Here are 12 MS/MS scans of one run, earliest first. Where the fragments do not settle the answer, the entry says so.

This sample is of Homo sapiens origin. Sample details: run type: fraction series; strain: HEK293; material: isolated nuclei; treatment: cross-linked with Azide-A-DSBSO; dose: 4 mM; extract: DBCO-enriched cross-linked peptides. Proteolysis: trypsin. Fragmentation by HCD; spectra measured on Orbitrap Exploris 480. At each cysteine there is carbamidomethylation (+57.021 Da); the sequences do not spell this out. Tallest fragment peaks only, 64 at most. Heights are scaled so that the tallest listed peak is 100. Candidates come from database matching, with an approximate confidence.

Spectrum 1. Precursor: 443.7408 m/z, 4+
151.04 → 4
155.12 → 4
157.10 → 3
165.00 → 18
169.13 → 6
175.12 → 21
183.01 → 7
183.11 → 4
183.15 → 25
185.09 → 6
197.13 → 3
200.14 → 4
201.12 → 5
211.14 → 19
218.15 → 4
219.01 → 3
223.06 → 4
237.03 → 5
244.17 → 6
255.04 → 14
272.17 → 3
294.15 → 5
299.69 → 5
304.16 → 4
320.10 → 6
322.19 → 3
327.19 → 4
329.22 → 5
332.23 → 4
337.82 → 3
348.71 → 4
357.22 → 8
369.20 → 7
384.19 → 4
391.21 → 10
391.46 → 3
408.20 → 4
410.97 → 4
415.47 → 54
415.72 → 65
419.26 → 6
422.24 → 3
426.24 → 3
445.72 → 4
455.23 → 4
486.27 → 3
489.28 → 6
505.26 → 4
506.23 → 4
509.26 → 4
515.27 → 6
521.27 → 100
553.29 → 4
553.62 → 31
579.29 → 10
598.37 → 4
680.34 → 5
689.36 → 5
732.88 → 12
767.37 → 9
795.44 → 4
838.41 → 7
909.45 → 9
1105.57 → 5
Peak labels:
157.10 → int. PS-CO
169.13 → int. PV-CO
183.15 → a2
185.09 → int. PS
197.13 → int. PV
211.14 → b2
332.23 → y3
369.20 → y11^3
384.19 → y7^2
391.21 → y16^4
391.46 → y16^4 M+1
415.47 → y17^4
415.72 → y17^4 M+1
419.26 → y4
426.24 → int. PVAAS
455.23 → y9^2
521.27 → y16^3
553.29 → y11^2
553.62 → y17^3
579.29 → y5
680.34 → y6
689.36 → y14^2
732.88 → y15^2
767.37 → y7
838.41 → y8
909.45 → y9
1105.57 → y11
Best candidate: LPPSGSKPVAASTCSGKK
Certainty: confident, 99%

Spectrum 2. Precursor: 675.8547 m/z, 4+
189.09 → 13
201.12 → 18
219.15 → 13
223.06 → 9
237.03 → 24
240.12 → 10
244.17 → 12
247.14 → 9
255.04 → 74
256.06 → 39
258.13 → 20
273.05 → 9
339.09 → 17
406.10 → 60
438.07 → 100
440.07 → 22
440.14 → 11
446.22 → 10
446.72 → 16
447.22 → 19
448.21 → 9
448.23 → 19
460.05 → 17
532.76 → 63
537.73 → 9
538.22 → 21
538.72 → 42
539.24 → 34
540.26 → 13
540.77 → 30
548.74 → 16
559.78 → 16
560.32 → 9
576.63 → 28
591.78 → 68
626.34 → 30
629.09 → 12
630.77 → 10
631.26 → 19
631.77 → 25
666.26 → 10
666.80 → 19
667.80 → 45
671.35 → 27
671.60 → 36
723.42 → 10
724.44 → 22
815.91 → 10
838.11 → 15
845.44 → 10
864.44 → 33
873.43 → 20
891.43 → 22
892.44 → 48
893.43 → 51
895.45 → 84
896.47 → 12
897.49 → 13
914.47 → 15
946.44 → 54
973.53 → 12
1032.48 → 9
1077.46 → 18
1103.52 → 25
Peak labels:
189.09 → b2
247.14 → y7^3
576.63 → y17^3
626.34 → y6
671.35 → precursor-H2O^4
671.60 → precursor-NH3^4
815.91 → y16^2
838.11 → y25^3
845.44 → b9
864.44 → y17^2
973.53 → b10
Best candidate: TSSGTKPSVKPTSATKSDSNLGGHSIR
Certainty: possible, 60%

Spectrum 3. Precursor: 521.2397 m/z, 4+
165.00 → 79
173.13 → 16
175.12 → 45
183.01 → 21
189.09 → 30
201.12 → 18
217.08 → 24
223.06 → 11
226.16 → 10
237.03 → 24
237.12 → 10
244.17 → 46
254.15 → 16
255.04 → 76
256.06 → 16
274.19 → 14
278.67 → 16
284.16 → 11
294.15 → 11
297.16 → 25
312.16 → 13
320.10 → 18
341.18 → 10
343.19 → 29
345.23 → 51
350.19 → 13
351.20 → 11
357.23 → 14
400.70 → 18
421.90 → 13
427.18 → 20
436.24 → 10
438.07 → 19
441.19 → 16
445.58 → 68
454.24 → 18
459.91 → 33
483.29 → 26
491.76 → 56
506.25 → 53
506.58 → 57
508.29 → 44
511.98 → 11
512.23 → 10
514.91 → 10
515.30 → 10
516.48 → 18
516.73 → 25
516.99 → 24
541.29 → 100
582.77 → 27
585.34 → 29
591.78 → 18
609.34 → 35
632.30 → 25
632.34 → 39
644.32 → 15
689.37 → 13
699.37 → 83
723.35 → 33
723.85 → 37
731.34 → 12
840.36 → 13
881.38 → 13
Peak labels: no ion series assigned
Best candidate: unidentified

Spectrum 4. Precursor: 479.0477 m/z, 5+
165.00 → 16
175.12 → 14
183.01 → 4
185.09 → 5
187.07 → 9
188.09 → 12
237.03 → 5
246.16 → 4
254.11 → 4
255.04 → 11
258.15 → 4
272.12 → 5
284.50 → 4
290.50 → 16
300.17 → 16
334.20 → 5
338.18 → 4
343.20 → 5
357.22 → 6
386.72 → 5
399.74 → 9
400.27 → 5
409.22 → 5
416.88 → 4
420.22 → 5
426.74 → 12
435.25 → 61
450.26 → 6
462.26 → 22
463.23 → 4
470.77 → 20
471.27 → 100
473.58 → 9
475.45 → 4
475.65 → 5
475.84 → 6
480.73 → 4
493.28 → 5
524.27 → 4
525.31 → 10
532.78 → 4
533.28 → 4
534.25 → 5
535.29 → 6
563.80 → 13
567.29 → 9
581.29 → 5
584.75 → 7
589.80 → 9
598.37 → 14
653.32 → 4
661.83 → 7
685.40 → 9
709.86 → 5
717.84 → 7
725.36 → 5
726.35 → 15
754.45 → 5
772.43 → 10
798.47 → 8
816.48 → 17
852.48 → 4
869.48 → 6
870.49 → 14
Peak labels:
175.12 → y1
185.09 → int. PS
187.07 → int. GE
254.11 → int. PSS-H2O
272.12 → int. PSS
290.50 → y8^3
334.20 → y6-H2O^2
343.20 → y6^2
386.72 → y7^2
400.27 → y3
420.22 → b4
435.25 → y8^2
470.77 → y9^2
475.45 → precursor-H2O^5
475.65 → precursor-NH3^5
475.84 → precursor-NH3^5 M+1
524.27 → b10-NH3^2
532.78 → b10^2
533.28 → b10^2 M+1
535.29 → y10^2
563.80 → y11^2
567.29 → b5
581.29 → b11-NH3^2
589.80 → b11^2
598.37 → y5
653.32 → b13-NH3^2
661.83 → b13^2
685.40 → y6
717.84 → b14-NH3^2
725.36 → b7
726.35 → b14^2
772.43 → y7
869.48 → y8
Best candidate: KFSGFSAKPNNSGEAPSSPTPKR
Certainty: confident, 99%

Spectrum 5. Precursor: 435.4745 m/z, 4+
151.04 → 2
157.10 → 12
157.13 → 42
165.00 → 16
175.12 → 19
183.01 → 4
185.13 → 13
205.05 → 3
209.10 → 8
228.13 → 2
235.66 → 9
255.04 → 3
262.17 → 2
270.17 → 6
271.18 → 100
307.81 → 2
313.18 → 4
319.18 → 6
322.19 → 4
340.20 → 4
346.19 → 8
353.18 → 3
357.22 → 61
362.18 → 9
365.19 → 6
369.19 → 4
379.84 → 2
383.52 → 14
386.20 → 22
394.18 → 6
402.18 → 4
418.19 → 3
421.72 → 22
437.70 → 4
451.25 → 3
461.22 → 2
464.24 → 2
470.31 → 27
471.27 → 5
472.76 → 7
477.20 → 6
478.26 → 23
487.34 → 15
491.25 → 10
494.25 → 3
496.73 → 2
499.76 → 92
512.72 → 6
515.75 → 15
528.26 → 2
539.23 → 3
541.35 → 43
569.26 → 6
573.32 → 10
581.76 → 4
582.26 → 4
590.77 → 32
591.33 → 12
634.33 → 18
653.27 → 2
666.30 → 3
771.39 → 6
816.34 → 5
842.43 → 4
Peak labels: no ion series assigned
Best candidate: no confident match

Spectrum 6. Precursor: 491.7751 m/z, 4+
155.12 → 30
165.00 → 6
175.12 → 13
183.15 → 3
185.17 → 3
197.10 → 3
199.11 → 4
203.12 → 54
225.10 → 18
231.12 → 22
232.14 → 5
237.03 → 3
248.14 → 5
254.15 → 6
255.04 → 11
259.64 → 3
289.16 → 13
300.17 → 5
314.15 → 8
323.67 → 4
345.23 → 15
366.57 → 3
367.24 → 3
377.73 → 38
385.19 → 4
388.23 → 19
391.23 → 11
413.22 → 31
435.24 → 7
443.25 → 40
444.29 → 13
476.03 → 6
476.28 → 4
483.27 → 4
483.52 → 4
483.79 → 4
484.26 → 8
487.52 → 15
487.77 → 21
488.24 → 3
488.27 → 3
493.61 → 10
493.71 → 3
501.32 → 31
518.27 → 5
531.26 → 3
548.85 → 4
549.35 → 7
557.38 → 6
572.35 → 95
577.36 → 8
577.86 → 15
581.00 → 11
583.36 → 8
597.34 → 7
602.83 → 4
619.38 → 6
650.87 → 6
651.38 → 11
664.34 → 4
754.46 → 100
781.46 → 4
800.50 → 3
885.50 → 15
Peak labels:
175.12 → y1
197.10 → a2
225.10 → b2
232.14 → y2
259.64 → b5-H2O^2
323.67 → b6-H2O^2
345.23 → y3
435.24 → b4
444.29 → y4
487.52 → precursor-NH3^4
487.77 → precursor-NH3^4 M+1
518.27 → b5-H2O
548.85 → y10^2
557.38 → y5
577.36 → y11^2
650.87 → y12^2
664.34 → b6
800.50 → y7
Best candidate: HSPLTQM(ox)GPAKDKLVIGR
Certainty: confident, 99%

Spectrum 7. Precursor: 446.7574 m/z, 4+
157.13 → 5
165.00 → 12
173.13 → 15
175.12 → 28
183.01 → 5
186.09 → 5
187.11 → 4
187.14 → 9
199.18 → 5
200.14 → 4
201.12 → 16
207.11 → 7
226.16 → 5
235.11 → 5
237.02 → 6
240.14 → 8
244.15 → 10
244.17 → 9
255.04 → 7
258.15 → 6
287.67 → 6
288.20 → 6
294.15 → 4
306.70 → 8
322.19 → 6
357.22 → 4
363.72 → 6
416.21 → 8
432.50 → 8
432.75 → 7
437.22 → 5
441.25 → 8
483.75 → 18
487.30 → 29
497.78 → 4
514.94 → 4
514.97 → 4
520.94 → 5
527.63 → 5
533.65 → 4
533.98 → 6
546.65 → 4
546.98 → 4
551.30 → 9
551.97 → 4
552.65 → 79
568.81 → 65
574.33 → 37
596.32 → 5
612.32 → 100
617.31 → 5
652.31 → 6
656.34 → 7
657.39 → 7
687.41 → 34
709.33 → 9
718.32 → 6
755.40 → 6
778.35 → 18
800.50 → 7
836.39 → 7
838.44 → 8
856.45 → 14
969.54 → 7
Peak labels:
186.09 → b3
244.15 → y4^2
287.67 → y5^2
432.50 → y17^4
432.75 → y17^4 M+1
483.75 → b11-H2O^2
487.30 → y4
533.65 → y15^3
533.98 → y15^3 M+1
552.65 → y16^3
574.33 → y5
687.41 → y6
800.50 → y7
Best candidate: GAGGQGKLDVTILSPSRK
Certainty: probable, 90%

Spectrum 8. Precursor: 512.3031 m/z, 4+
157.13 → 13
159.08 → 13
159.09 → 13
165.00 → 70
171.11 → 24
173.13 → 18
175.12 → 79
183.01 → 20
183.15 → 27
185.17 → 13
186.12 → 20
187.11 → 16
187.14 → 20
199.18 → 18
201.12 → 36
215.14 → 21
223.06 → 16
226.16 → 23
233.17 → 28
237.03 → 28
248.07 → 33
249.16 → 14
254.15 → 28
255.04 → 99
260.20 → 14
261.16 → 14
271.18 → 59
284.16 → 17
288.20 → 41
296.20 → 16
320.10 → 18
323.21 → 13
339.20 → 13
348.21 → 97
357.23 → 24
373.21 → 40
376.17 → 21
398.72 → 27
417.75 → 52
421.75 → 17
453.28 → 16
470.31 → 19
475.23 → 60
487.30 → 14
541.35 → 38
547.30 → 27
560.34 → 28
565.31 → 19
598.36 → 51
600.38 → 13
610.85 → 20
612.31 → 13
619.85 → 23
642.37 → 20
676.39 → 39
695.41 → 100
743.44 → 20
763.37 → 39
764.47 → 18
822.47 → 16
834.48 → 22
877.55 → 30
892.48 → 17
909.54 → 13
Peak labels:
187.11 → y3^2
248.07 → b2
254.15 → int. VPG
323.21 → int. PPK
339.20 → y6-H2O^2
348.21 → y6^2
373.21 → y3
376.17 → b3
453.28 → int. PGLGK
475.23 → b4
560.34 → y10^2
598.36 → y5
600.38 → y17^3
610.85 → b12-H2O^2
619.85 → b12^2
676.39 → b13^2
695.41 → y6
909.54 → y8
Best candidate: SCKVPGLGKPLTLPPKPEK
Certainty: confident, 99%

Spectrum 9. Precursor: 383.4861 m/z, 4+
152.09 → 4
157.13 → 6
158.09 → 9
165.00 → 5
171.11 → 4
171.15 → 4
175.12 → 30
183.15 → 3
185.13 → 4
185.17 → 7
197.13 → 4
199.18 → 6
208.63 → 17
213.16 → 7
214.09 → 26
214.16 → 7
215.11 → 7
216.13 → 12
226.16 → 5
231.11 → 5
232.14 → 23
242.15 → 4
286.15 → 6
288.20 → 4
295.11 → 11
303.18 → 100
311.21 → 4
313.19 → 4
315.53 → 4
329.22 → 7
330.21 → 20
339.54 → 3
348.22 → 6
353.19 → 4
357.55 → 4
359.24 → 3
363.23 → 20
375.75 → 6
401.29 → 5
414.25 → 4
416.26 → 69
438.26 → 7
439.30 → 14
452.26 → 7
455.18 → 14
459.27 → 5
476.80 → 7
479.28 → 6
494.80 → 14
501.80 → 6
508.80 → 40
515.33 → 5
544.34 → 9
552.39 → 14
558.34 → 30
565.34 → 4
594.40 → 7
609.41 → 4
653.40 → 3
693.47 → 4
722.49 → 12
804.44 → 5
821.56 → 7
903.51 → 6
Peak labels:
152.09 → y3^2
157.13 → int. LA-CO
158.09 → y1-NH3
175.12 → y1
185.13 → int. LA
185.17 → int. VL-CO
208.63 → y4^2
213.16 → int. VL
215.11 → y2-NH3
226.16 → int. KP
231.11 → b2-CH4SO
232.14 → y2
242.15 → int. LAG
286.15 → y3-NH3
295.11 → b2
303.18 → y3
339.54 → b9^3
416.26 → y4
452.26 → b8^2
508.80 → b9^2
515.33 → y5
558.34 → b10^2
594.40 → int. PGKVVL
804.44 → b7
903.51 → b8
Best candidate: FM(ox)KPGKVVLVLAGR
Certainty: confident, 98%

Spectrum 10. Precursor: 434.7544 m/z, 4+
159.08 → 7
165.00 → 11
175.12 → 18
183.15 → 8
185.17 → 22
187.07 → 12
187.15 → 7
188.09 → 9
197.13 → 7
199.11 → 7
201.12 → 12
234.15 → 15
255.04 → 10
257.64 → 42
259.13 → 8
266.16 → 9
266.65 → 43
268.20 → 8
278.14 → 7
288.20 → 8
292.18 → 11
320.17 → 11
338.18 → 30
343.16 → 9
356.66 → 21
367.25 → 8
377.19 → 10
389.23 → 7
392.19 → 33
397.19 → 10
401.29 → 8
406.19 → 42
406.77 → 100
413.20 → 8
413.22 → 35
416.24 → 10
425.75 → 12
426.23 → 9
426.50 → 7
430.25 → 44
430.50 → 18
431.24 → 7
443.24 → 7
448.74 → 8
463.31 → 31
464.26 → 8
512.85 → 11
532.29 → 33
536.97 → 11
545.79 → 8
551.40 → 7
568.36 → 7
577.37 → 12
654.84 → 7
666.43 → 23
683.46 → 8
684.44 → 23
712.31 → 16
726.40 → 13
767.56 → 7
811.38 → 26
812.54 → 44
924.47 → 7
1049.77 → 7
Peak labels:
159.08 → int. GE-CO
187.07 → int. GE
199.11 → b3^2
201.12 → int. LS
234.15 → y2
266.16 → b2
356.66 → b6^2
367.25 → int. PLR
397.19 → b7-H2O^2
406.19 → b7^2
406.77 → y7^2
430.25 → precursor-H2O^4
430.50 → precursor-H2O^4 M+1
463.31 → y8^2
512.85 → y9^2
568.36 → y10-H2O^2
577.37 → y10^2
666.43 → int. PLRVLS
712.31 → b6
811.38 → b7
812.54 → y7
924.47 → b8
Best candidate: HKMGEEVIPLRVLSK
Certainty: confident, 99%

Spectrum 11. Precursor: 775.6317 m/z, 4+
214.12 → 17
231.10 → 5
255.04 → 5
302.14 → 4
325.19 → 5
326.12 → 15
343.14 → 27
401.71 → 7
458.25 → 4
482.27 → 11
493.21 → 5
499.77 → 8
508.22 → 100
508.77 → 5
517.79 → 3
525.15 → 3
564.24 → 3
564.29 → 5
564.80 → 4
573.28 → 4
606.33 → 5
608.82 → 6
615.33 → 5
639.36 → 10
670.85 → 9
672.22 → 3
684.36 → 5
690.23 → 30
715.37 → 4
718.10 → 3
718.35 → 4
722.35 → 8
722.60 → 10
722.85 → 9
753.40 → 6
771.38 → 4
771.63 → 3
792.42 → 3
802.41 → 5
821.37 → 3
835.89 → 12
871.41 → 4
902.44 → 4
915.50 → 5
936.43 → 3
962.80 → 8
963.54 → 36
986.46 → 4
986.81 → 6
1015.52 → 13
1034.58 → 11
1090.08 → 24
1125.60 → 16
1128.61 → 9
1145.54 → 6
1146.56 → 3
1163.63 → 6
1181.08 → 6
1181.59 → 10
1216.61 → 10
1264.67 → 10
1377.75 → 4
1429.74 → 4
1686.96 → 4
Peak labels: no ion series assigned
Best candidate: none found

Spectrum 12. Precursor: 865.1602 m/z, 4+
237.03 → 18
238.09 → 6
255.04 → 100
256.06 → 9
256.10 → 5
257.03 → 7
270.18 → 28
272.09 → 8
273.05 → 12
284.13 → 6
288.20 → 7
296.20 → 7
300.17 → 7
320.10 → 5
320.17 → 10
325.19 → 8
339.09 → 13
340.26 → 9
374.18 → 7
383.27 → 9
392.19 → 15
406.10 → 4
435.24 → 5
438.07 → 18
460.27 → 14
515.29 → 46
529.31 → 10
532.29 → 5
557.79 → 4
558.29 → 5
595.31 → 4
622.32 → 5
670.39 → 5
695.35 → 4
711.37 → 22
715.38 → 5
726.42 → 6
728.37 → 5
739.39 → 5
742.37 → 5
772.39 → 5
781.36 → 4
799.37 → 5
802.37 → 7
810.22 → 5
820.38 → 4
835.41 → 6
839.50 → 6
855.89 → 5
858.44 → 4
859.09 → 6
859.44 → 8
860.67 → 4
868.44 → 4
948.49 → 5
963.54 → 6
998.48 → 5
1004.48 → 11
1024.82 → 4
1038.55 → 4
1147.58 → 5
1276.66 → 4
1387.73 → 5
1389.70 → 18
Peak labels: no ion series assigned
Best candidate: unassigned